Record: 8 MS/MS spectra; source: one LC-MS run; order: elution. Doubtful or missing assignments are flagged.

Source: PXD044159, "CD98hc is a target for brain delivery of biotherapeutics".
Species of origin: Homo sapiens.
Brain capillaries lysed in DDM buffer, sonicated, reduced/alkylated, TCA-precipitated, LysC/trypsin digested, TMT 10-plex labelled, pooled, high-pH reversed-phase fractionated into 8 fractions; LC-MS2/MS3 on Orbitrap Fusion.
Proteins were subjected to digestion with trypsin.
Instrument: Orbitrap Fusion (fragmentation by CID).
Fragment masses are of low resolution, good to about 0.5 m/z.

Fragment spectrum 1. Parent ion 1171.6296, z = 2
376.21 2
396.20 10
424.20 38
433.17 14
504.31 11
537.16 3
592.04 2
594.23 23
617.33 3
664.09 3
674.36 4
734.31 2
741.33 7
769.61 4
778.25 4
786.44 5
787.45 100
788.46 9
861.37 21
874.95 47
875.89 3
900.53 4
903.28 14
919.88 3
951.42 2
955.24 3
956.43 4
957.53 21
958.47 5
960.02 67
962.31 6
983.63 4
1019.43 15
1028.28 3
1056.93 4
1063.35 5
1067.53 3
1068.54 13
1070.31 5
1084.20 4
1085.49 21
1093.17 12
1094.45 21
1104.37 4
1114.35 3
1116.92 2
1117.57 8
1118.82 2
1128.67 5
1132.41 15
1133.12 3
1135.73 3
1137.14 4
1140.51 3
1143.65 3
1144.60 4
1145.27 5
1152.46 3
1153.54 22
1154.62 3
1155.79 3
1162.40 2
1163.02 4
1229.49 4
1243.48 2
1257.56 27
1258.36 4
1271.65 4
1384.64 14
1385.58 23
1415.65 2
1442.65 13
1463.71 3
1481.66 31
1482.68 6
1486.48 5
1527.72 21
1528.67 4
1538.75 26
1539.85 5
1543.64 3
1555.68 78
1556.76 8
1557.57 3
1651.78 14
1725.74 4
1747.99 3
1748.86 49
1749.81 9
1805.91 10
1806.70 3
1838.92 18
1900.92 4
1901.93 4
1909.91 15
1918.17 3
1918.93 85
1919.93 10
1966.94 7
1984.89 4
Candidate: [TMT6plex]-GHP[Oxidation]GPP[Oxidation]GPP[Oxidation]GEQGLP[Oxidation]GLAGK[TMT6plex] (prob. 0.75)
Peak labels:
376.21 y1
396.20 a2
424.20 b2
433.17 y2
504.31 y3
537.16 b3
594.23 b4
617.33 y4
674.36 y5
741.33 y13^2+
786.44 b6-18
787.45 y6
788.46 y6 isotope
861.37 b7
874.95 y16^2+
900.53 y7
903.28 y17^2+
957.53 y8
960.02 y18^2+
1019.43 y19-18^2+
1067.53 y9-18
1068.54 y9-17
1085.49 y9
1257.56 b11
1271.65 y11
1384.64 y12
1385.58 b12
1442.65 b13
1463.71 y13-18
1481.66 y13
1482.68 y13 isotope
1527.72 a14
1538.75 y14
1539.85 y14 isotope
1555.68 b14
1556.76 b14 isotope
1651.78 y15
1725.74 b16
1748.86 y16
1749.81 y16 isotope
1805.91 y17
1838.92 b17
1900.92 y18-18
1909.91 b18
1918.93 y18
1919.93 y18 isotope
1966.94 b19

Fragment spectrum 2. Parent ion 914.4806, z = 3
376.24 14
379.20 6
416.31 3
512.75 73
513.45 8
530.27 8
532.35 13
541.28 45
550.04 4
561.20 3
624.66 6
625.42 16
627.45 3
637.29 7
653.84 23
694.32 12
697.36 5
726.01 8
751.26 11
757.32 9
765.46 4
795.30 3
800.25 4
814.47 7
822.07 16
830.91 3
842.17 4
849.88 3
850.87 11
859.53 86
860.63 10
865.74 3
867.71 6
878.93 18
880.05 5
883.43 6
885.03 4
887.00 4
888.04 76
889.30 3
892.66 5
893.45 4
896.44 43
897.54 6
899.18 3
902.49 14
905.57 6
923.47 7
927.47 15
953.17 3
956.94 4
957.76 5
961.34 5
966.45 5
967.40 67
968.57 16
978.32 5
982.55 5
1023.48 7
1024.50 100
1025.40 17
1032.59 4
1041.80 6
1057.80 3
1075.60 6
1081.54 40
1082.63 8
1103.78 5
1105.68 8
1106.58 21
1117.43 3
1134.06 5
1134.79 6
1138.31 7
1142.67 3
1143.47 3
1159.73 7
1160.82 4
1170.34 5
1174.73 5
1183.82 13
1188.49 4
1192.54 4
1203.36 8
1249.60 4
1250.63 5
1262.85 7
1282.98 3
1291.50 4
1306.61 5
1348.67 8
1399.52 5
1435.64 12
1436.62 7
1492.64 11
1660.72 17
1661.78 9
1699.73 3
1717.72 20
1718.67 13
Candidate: [TMT6plex]-GEGGPP[Oxidation]GVAGPP[Oxidation]GGSGPAGPP[Oxidation]GPQGVK[TMT6plex] (prob. 0.70)
Peak labels:
376.24 y1
379.20 y5^2+
416.31 b2
512.75 y8^2+ or b10^2+
530.27 b4
532.35 y3
541.28 y9^2+
625.42 y11^2+
637.29 b13-18^2+
653.84 y12^2+
697.36 y13^2+
726.01 y14^2+
757.32 y5
795.30 b17^2+
814.47 y6
822.07 b18-18^2+
830.91 b18^2+
859.53 y17^2+ or b19^2+
878.93 y18-18^2+
888.04 y18^2+
896.44 b8
897.54 b8 isotope
923.47 y19^2+
927.47 y7
967.40 b9
968.57 b9 isotope
1024.50 y8 or b10
1081.54 y9
1082.63 y9 isotope
1106.58 y23^2+
1134.06 b25^2+
1183.82 b26^2+
1249.60 y11
1291.50 b13
1306.61 y12
1348.67 b14
1435.64 b15
1436.62 b15 isotope
1492.64 b16
1660.72 b18
1661.78 b18 isotope
1717.72 b19
1718.67 b19 isotope

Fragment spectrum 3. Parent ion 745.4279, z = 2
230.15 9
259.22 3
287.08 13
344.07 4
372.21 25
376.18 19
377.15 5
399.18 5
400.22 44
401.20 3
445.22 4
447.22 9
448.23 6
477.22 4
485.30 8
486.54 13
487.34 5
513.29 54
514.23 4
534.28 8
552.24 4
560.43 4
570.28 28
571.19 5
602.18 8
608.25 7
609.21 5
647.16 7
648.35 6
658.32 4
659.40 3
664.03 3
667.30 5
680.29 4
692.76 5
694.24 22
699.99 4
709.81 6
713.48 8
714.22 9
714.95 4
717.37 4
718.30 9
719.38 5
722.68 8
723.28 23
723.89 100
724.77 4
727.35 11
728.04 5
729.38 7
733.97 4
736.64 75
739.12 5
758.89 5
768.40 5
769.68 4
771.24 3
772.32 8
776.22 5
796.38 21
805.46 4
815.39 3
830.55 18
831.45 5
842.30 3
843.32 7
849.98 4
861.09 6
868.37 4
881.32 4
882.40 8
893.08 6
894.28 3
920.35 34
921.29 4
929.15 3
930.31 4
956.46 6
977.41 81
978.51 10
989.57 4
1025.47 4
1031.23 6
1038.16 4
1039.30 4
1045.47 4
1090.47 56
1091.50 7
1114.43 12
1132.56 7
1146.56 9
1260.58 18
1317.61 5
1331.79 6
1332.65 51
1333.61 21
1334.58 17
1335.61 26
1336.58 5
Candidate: [TMT6plex]-GILGPEC[Carbamidomethyl]GTK[TMT6plex] (prob. 0.99)
Peak labels:
287.08 b1
372.21 a2
376.18 y1
377.15 y1 isotope
400.22 b2
401.20 b2 isotope
477.22 y2
485.30 a3
513.29 b3
514.23 b3 isotope
534.28 y3
552.24 b4-18
570.28 b4
571.19 b4 isotope
602.18 y9^2+
667.30 b5
694.24 y4
736.64 precursor-18^2+
768.40 a6
796.38 b6
920.35 y6
921.29 y6 isotope
956.46 b7
977.41 y7
978.51 y7 isotope
1090.47 y8
1091.50 y8 isotope
1114.43 b9

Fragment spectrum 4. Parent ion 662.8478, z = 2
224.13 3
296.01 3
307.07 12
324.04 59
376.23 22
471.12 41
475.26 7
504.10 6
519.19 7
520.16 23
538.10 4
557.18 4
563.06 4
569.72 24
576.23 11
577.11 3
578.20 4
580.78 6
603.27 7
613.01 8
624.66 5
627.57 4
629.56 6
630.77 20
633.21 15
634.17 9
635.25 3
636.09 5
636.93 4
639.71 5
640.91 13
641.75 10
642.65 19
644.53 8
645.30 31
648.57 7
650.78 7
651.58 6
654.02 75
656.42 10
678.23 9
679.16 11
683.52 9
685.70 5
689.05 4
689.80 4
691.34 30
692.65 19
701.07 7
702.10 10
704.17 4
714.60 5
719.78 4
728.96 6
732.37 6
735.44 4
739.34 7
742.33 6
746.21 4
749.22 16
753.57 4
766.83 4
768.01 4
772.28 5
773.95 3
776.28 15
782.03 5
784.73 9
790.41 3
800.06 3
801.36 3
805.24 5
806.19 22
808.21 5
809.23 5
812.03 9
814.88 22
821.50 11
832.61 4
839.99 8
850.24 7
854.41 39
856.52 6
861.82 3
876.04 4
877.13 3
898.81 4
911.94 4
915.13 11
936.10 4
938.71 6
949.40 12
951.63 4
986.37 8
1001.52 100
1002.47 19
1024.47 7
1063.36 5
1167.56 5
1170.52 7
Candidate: WHFYDTVK[TMT6plex] (prob. 0.99)
Peak labels:
296.01 a2
307.07 b2-17
324.04 b2
376.23 y1
471.12 b3
475.26 y2
569.72 y7^2+
576.23 y3
577.11 y3 isotope
654.02 precursor-18^2+
691.34 y4
749.22 b5
850.24 b6
854.41 y5
949.40 b7
1001.52 y6
1002.47 y6 isotope

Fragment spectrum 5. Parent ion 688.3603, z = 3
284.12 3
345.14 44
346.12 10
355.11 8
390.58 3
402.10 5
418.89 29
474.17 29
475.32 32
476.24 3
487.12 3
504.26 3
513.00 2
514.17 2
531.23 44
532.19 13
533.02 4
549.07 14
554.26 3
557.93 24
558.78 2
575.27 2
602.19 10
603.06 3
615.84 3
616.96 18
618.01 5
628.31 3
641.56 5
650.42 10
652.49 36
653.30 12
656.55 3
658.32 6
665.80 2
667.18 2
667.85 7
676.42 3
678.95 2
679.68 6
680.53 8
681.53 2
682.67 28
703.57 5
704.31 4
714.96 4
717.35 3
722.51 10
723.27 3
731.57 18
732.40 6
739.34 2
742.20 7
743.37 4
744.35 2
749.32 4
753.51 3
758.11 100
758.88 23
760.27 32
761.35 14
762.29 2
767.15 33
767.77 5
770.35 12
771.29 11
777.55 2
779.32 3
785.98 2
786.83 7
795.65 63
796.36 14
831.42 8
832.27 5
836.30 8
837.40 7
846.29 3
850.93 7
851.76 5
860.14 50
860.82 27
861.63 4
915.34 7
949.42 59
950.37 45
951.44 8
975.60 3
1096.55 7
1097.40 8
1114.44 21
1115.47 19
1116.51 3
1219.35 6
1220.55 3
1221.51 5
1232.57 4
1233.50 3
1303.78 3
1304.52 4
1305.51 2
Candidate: [TMT6plex]-GPP[Oxidation]GPQGLP[Oxidation]GLAGTAGEP[Oxidation]GR (prob. 0.65); [TMT6plex]-GP[Oxidation]PGPQGLP[Oxidation]GLAGTAGEP[Oxidation]GR (prob. 0.05)
These differ only in where the modification sits.
Peak labels, taking the likeliest candidate:
345.14 y3
418.89 b7^2+
474.17 y4
475.32 b8^2+
531.23 y5
532.19 y5 isotope
554.26 b4
557.93 y12^2+
602.19 y6
603.06 y6 isotope
616.96 b11^2+
652.49 b12^2+
682.67 precursor-18^3+
722.51 b14-18^2+
731.57 b14^2+
758.11 b15-18^2+
760.27 y8
767.15 b15^2+
779.32 b6
795.65 b16^2+
831.42 y9
832.27 y9 isotope
836.30 b7
860.14 b17^2+
949.42 b8
950.37 b8 isotope
1114.44 y12
1232.57 b11
1233.50 b11 isotope
1303.78 b12

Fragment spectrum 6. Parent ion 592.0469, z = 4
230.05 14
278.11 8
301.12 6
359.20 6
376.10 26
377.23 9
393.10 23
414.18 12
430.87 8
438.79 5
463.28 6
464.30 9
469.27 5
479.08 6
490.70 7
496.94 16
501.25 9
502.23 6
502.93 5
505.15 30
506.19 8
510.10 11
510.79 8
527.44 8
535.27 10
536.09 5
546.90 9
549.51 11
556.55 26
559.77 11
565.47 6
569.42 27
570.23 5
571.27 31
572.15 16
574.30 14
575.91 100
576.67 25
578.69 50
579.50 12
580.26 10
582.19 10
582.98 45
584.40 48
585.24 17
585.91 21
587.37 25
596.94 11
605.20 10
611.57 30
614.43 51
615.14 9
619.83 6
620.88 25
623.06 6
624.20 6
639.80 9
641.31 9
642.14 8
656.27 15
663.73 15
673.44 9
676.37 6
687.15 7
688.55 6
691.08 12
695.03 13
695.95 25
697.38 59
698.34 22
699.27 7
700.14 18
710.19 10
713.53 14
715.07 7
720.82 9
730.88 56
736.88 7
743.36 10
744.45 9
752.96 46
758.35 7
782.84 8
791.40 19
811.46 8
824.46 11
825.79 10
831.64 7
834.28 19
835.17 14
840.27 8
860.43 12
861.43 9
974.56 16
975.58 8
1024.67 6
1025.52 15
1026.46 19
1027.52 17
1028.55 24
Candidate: [TMT6plex]-AIIGLYNYAHEM[Oxidation]THGASDR selected as M+1 (prob. 0.99)
Peak labels:
301.12 b1
359.20 y3-18
414.18 b2
505.15 y5
506.19 y5 isotope
510.10 y9^2+
527.44 b3
578.69 y10^2+
584.40 b4
585.24 b4 isotope
587.37 precursor-18^4+
614.43 y11^2+
624.20 y6-18
673.44 b10^2+
695.95 y12^2+
697.38 b5
698.34 b5 isotope
730.88 b18^3+
743.36 y7
752.96 y13^2+
811.46 b12^2+
834.28 y14^2+
860.43 b6
974.56 b7
975.58 b7 isotope

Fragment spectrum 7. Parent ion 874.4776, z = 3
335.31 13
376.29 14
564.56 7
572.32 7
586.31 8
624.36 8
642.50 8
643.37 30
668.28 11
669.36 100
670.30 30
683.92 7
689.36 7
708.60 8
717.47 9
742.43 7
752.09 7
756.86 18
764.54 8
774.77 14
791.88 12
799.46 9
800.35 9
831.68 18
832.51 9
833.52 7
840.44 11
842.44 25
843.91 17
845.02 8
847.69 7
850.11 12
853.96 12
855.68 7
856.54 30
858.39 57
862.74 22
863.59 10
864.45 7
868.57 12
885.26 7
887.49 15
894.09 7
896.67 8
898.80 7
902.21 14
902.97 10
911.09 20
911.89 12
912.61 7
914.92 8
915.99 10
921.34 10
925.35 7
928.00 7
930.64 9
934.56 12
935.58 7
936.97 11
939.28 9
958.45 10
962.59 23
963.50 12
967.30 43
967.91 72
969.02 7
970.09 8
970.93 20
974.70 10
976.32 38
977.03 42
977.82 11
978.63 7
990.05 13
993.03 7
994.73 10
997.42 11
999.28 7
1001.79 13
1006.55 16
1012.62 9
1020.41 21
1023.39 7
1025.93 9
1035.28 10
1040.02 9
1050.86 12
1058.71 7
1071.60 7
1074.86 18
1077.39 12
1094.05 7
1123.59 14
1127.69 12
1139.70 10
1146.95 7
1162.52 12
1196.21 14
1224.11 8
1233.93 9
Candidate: [TMT6plex]-VAVVQHAPSESVDNASMPPVK[TMT6plex] selected as M+1 (prob. 0.95)
Peak labels:
335.31 y4^2+
376.29 y1
572.32 y3
624.36 b10^2+
669.36 y4
670.30 y4 isotope
717.47 b12^2+
752.09 y12^2+
800.35 y5
843.91 y14^2+
858.39 b15-18^2+
887.49 y6
911.09 b16^2+
934.56 b7
935.58 b7 isotope
958.45 y7
967.91 b17-18^2+ or b17-17^2+
976.32 b17^2+

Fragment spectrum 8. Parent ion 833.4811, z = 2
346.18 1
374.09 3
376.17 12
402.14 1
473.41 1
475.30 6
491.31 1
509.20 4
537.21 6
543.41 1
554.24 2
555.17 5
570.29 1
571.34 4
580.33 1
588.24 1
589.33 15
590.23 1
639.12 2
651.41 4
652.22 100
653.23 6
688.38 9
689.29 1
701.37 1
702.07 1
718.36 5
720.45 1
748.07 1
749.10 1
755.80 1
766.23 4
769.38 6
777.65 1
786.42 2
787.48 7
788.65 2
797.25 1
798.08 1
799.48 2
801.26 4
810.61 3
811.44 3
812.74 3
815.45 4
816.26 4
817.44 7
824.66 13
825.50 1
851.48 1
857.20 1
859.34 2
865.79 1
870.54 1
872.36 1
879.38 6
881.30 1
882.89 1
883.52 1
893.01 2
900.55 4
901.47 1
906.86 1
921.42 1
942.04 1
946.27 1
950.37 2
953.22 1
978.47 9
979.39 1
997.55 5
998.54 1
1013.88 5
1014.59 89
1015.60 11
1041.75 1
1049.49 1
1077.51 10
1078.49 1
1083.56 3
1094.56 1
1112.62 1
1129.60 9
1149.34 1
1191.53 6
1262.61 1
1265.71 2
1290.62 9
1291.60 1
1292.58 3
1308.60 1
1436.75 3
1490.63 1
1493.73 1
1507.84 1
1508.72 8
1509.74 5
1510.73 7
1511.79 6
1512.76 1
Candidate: [TMT6plex]-GSYNN[Deamidated]IVVNVK[TMT6plex] (prob. 0.55); [TMT6plex]-GSYN[Deamidated]NIVVNVK[TMT6plex] (prob. 0.45)
These differ only in where the modification sits.
Peak labels, taking the likeliest candidate:
374.09 b2
376.17 y1
475.30 y2
509.20 a3
537.21 b3
571.34 y3-18
589.33 y3
590.23 y3 isotope
651.41 b4
688.38 y4
689.29 y4 isotope
766.23 b5
769.38 y5-18
787.48 y5
788.65 y5 isotope
824.66 precursor-18^2+
879.38 b6
900.55 y6
901.47 y6 isotope
978.47 b7
979.39 b7 isotope
997.55 y7-18
1015.60 y7
1077.51 b8
1078.49 b8 isotope
1129.60 y8
1191.53 b9
1290.62 b10
1291.60 b10 isotope
1292.58 y9